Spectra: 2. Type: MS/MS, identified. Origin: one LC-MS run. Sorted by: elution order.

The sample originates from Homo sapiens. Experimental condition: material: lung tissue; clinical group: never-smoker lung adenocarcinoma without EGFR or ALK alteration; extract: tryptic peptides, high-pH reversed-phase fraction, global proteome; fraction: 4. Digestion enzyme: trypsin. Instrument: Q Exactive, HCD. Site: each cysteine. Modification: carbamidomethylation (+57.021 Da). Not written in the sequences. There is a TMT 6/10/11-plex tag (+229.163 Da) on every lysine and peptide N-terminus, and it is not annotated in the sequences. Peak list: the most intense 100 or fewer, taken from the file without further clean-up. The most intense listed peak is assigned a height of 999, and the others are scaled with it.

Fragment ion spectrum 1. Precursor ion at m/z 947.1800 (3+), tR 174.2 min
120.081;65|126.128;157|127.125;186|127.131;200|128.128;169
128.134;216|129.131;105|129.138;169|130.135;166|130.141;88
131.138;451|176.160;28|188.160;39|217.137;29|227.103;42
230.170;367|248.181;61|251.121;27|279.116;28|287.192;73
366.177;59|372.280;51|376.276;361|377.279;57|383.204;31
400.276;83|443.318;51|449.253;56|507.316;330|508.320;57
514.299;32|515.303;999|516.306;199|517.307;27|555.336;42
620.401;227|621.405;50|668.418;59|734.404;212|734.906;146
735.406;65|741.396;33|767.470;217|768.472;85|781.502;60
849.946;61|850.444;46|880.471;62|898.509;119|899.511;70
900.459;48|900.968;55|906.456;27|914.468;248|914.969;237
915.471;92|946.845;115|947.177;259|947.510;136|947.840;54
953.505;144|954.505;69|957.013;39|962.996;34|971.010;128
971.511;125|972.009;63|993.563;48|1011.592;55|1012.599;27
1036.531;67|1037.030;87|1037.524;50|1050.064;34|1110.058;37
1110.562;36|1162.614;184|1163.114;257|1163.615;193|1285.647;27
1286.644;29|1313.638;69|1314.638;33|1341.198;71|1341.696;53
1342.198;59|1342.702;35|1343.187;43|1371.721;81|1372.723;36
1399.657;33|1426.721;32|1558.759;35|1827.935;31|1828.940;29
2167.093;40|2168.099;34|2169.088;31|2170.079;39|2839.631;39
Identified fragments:
120.081,imm(F)
126.128,reporter ion
127.125,reporter ion
127.131,reporter ion
128.128,reporter ion
128.134,reporter ion
129.131,reporter ion
129.138,reporter ion
130.135,reporter ion
130.141,reporter ion
131.138,reporter ion
227.103,int. PE
230.170,tag ion
251.121,int. MF-CO
279.116,int. MF
287.192,b1+
372.280,a2+
376.276,y1+
377.279,y1+ isotope
383.204,int. PER
400.276,b2+
449.253,b6++
507.316,y2+
508.320,y2+ isotope
515.303,b3+
516.306,b3+ isotope
517.307,b3+ 2nd isotope
620.401,y3+
621.405,y3+ isotope
734.404,b12++
734.906,b12++ isotope
735.406,b12++ 2nd isotope
741.396,b5+
767.470,y4+
768.472,y4+ isotope
849.946,b15++
850.444,b15++ isotope
880.471,b6-NH3+
898.509,y5+
899.511,y5+ isotope
906.456,y15-NH3++
914.468,b16++
914.969,b16++ isotope
915.471,b16++ 2nd isotope
946.845,p+++
947.177,p+++ isotope
947.510,p+++ 2nd isotope
947.840,p+++ 3rd isotope
962.996,y16-NH3++
971.010,b17++
971.511,b17++ isotope
972.009,b17++ 2nd isotope
993.563,b7-NH3+
1011.592,y6+
1012.599,y6+ isotope
1036.531,b18++
1037.030,b18++ isotope
1037.524,b18++ 2nd isotope
1110.058,b19++
1110.562,b19++ isotope
1162.614,y19++
1163.114,y19++ isotope
1163.615,y19++ 2nd isotope
1371.721,y10+
1372.723,y10+ isotope
1827.935,b16+
1828.940,b16+ isotope
Top hit: GLDPERIIGATDSSGELMFLMK with an M+1 precursor
Probability correct: 99%
Alternatives: none close
Backbone bonds with an ion: 13 of 21
Protein match: Chromobox protein homolog 3 (CBX3, Q13185)
Protein positions: 120-141

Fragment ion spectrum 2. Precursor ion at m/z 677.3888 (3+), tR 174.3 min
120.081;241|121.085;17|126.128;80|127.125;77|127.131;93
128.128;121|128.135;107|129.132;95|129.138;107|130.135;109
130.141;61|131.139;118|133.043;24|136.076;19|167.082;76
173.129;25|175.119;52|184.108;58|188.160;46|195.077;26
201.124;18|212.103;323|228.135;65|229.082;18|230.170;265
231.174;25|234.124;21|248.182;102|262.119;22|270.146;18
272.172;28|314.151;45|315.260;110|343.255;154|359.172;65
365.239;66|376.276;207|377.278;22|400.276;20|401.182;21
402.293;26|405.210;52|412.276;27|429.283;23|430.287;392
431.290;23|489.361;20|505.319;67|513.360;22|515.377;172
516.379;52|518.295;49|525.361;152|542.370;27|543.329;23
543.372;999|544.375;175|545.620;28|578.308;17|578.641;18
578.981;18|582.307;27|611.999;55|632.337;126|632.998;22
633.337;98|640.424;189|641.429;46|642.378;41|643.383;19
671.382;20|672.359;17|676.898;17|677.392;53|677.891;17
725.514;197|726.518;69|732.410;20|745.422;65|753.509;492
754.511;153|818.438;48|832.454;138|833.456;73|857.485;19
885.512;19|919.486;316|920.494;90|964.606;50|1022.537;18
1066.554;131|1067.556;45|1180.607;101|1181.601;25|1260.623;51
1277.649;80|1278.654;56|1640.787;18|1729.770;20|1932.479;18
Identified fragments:
120.081,imm(F)
121.085,imm(F) isotope
126.128,reporter ion
127.125,reporter ion
127.131,reporter ion
128.128,reporter ion
128.135,reporter ion
129.132,reporter ion
129.138,reporter ion
130.135,reporter ion
130.141,reporter ion
131.139,reporter ion
173.129,int. SL-CO
184.108,int. PN-CO
201.124,int. SL
212.103,int. PN
228.135,int. LN
230.170,tag ion
231.174,tag ion isotope
234.124,int. NF-CO
262.119,int. NF
315.260,a1+
343.255,b1+
359.172,int. PNF
402.293,a2+
405.210,y3+
412.276,b2-H2O+
430.287,b2+
431.290,b2+ isotope
515.377,a3+
516.379,a3+ isotope
518.295,y4+
525.361,b3-H2O+
543.372,b3+
544.375,b3+ isotope
632.337,y5+
633.337,y5+ isotope
640.424,b4+
641.429,b4+ isotope
671.382,p-H2O+++
677.392,p+++
725.514,a5+
726.518,a5+ isotope
745.422,y6+
753.509,b5+
754.511,b5+ isotope
832.454,y7+
833.456,y7+ isotope
919.486,y8+
920.494,y8+ isotope
964.606,b7+
1066.554,y9+
1067.556,y9+ isotope
1180.607,y10+
1181.601,y10+ isotope
1260.623,y11-NH3+
1277.649,y11+
1278.654,y11+ isotope
Top hit: ISLPLPNFSSLNLRET
Probability correct: 99%
Alternatives: none close
Backbone bonds with an ion: 13 of 15
Protein match: Vimentin (VIM, P08670)
Protein positions: 411-426